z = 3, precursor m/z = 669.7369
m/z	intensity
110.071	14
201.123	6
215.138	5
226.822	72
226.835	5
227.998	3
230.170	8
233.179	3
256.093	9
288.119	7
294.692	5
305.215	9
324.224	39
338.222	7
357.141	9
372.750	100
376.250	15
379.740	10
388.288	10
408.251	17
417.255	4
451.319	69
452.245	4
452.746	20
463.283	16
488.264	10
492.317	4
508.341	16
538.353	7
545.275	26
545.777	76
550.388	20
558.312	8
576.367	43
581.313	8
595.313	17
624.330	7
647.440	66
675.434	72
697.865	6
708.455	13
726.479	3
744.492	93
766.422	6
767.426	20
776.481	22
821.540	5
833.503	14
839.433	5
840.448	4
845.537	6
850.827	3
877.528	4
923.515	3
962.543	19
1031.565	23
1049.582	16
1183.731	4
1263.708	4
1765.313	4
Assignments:
ion	m/z
y1	451.319
y2	550.388
y3	647.440
y3 2+	324.224
y4	744.492
y4 2+	372.750
y5	845.537
b1	376.250
b2	463.283
b3	576.367
b4	675.434
b5	776.481
b6	833.503
b7	962.543
b8	1049.582
b10	1263.708
y4-H2O	726.479
b8-H2O	1031.565
SI internal	201.123
LT internal	215.138
TGE internal	288.119
whole tag	305.215
Proposed peptides:
  (+304.21)-ASIVTGESLTPPVK(+304.21) (confidence 0.99)
Monoisotopic mass: 2006.1909 Da
Share of listed intensity explained: 60%
Bonds covered: 13 of 13
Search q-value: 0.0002
Protein match: Uncharacterized protein (Bd3839, Q6MGT3)
Position in protein: 227-240
Protein's organism: Bdellovibrio bacteriovorus
Residues whose order the peaks leave open: none

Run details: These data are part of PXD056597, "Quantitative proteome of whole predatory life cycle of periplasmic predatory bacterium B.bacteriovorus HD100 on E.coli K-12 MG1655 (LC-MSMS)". The analysed material came from Bdellovibrio bacteriovorus HD100. Protease for the digest: trypsin. Tandem mass spectra were obtained on Orbitrap Fusion Lumos.